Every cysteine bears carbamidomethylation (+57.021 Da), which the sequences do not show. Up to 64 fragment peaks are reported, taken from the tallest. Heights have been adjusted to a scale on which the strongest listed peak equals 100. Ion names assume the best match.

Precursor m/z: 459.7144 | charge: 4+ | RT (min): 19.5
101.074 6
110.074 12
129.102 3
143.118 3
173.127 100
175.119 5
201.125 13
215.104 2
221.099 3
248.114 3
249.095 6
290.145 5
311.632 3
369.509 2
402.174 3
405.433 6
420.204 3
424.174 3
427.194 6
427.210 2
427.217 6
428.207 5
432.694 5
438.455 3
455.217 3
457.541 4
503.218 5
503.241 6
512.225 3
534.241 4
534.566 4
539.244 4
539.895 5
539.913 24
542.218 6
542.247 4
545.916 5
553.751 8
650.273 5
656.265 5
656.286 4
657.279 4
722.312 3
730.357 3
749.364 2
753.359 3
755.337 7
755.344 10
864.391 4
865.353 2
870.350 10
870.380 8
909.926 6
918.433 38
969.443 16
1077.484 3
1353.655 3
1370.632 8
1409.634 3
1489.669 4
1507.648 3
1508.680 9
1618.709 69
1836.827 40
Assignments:
| m/z | ion |
|---|---|
| 110.074 | immonium H |
| 173.127 | a2+ |
| 175.119 | y1+ |
| 201.125 | b2+ |
| 215.104 | int. VD |
| 290.145 | y2+ |
| 369.509 | y9+++ |
| 427.210 | y3+ |
| 455.217 | p-H2O++++ |
| 457.541 | y11+++ |
| 503.218 | y12+++ |
| 545.916 | y13+++ |
| 553.751 | y9++ |
| 656.265 | y5+ |
| 730.357 | b6+ |
| 755.344 | y6+ |
| 870.380 | y7+ |
| 969.443 | y8+ |
| 1370.632 | y11+ |
| 1409.634 | b12+ |
| 1489.669 | y12-H2O+ |
| 1507.648 | y12+ |
| 1618.709 | y13-NH3+ |
Suggested sequence: SIQHTYHVDVNDHDR
Match probability: 99%
Also possible: n/a
Modifications: none
Monoisotopic mass: 1834.8347 Da
Precursor error: -3.4 ppm
Bond coverage: 11 of 14
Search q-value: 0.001
Order taken from the database: S1-I2, T5-Y6, N11-D12

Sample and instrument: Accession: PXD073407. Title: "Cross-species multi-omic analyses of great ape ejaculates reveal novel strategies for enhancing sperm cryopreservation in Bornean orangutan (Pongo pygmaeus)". The study's record names Pan troglodytes and Pongo pygmaeus. Digestion: trypsin. Note that the instrument was Orbitrap Fusion.